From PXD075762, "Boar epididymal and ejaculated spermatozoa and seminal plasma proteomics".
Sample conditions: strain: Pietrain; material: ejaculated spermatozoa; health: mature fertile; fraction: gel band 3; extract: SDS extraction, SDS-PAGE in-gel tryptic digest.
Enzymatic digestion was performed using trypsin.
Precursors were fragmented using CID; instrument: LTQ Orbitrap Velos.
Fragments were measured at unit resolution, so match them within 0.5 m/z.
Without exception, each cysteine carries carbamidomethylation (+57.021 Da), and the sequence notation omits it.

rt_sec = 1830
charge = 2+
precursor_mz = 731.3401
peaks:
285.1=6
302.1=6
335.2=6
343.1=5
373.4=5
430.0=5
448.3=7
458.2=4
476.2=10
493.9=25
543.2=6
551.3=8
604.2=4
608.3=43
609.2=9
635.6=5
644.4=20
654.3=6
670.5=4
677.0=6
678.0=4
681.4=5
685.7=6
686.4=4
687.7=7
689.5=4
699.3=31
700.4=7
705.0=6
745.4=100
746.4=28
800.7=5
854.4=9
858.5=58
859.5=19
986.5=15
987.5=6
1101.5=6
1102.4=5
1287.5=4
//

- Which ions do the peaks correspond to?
  335.2,y2 +CR
608.3,y4 +CI
745.4,y5 +H
373.4,y5^2
858.5,y6 +I
430.0,y6^2
986.5,y7 +K
493.9,y7^2
1101.5,y8 +D
551.3,y8^2
476.2,b4
604.2,b5 +K
854.4,b7 +IH
343.1,b3-H2O
458.2,b4-H2O
699.3,b6-H2O
689.5,a6
644.4,y9^2 or b10^2
609.2,y4 13C
746.4,y5 13C
859.5,y6 13C
987.5,y7 13C
1102.4,y8 13C

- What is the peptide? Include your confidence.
  SSWDKIHCICR
Conf.: high, 99%

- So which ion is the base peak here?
  The annotation at m/z 745.4 is y5, which stands for the last 5 residues (HCICR), charge 1+.

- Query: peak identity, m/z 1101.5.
  For m/z 1101.5, the assignment is y8: the last 8 residues (DKIHCICR), charge 1+.